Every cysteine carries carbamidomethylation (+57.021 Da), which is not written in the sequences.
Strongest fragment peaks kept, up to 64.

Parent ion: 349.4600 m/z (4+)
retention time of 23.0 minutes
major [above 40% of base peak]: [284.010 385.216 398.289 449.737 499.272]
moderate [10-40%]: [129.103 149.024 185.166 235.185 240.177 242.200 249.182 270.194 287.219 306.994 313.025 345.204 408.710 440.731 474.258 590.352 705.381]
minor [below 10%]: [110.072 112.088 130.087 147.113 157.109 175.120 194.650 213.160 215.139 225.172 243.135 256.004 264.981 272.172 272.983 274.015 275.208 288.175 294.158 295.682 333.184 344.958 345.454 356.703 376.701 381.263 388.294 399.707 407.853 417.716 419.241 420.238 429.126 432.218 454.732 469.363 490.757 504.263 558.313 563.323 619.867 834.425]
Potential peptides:
* RLKVEGHRFPR	high, 99%
Elemental formula: C62H103N23O14
Calculated monoisotopic mass: 1393.8055 Da
Precursor error: +3.9 ppm
From protein: Aminoacylase-1 (ACY1, Q03154)
Species: Homo sapiens
Measured neutral mass: 1393.811 Da
Ions assigned: 110.072 = imm H, 112.088 = imm R-NH3, 157.109 = y1-H2O, 175.120 = y1, 240.177 = b4-H2O++, 242.200 = a2, 249.182 = b4++, 270.194 = b2, 272.172 = y2, 288.175 = y4++, 333.184 = y8+++, 344.958 = p-H2O++++, 345.204 = p-NH3++++, 345.454 = p-NH3++++ isotope, 356.703 = y5++, 376.701 = y6-NH3++, 381.263 = b3-NH3, 385.216 = y6++, 398.289 = b3, 419.241 = y3, 440.731 = y7-H2O++, 449.737 = y7++, 490.757 = y8-NH3++, 499.272 = y8++, 558.313 = y4-NH3, 563.323 = y9++, 619.867 = y10++

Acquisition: Sample species: Homo sapiens. Protein cleavage by trypsin. MS/MS fragmentation: HCD.